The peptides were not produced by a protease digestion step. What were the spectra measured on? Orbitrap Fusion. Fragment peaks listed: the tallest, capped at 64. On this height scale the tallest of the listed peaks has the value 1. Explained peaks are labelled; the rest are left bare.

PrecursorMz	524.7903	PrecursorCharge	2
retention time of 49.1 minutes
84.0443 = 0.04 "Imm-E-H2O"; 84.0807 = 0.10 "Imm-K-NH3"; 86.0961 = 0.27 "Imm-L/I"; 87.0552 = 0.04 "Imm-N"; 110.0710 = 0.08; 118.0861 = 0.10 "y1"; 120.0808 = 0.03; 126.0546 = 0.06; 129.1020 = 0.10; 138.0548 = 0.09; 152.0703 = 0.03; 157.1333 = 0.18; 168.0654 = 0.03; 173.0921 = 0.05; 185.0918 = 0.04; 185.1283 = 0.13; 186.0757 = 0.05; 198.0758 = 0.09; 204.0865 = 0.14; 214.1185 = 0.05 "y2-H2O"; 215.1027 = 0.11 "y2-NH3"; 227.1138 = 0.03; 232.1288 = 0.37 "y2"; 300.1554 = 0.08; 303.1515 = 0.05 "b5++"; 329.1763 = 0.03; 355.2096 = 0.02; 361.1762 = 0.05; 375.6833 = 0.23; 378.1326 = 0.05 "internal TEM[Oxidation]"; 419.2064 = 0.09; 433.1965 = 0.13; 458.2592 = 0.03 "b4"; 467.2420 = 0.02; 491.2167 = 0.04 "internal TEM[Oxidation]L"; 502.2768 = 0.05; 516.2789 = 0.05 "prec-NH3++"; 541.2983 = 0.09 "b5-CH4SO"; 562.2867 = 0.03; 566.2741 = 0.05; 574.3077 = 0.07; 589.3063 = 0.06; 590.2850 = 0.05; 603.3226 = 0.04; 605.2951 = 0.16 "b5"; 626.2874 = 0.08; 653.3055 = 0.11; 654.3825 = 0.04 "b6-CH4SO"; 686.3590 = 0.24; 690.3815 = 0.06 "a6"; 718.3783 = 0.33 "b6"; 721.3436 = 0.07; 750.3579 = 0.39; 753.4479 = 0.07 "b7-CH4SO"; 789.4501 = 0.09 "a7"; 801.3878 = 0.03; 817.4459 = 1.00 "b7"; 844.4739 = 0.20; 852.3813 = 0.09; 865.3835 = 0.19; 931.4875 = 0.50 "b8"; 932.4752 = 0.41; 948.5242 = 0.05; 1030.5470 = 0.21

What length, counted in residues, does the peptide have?
Residues: 9.

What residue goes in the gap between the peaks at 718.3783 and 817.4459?
Between the peaks lies a gap of 99.0676, matching valine (V), for which the residue mass is 99.0684.

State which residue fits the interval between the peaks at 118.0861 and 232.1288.
Gap 114.0427: asparagine (N), residue mass 114.0429.

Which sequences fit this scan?
* KVTEM[Oxidation]LVNV: 99%
Likely co-fragmented peptide: ALDPSFPRM[Oxidation]/2 at m/z 525.26, with b2 185.1283, b3 300.1554, y3 419.2064, y4 566.2741, y5 653.3055, y6 750.3579, y7 865.3835